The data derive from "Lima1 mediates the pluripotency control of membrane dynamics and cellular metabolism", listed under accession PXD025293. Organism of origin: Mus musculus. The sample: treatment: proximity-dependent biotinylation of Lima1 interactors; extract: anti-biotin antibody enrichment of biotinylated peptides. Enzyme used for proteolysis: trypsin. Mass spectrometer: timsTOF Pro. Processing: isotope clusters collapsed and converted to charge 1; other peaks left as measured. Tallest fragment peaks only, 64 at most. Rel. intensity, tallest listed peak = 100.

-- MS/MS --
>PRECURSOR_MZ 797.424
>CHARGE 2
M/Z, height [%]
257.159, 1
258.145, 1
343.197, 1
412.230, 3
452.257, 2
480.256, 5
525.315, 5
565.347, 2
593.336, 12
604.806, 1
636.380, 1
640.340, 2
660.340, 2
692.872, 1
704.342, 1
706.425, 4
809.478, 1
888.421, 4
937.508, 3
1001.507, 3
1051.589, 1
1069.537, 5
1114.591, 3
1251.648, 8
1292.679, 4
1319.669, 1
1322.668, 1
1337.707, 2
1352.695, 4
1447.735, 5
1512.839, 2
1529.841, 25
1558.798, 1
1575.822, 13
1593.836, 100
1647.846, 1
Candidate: AGLTHIITM[Oxidation]DLHQK
Confidence: 50%
Runners-up: AGLTHLITM[Oxidation]DLHQK, probability 50%
I/L variants: identical fragment masses.
Measured neutral mass: 1592.833 Da
Interpreted peaks (best match): y2-H2O+ at 257.159 | y2-NH3+ at 258.145 | b4+ at 343.197 | y3+ at 412.230 | b5+ at 480.256 | y4+ at 525.315 | a6+ at 565.347 | b6+ at 593.336 | y5+ at 640.340 | b12++ at 660.340 | b7+ at 706.425 | y7+ at 888.421 | y8-CH4SO+ at 937.508 | y8+ at 1001.507 | b10+ at 1069.537 | y9+ at 1114.591 | y10+ at 1251.648 | b12+ at 1319.669 | y11+ at 1352.695 | b13+ at 1447.735 | precursor+ at 1593.836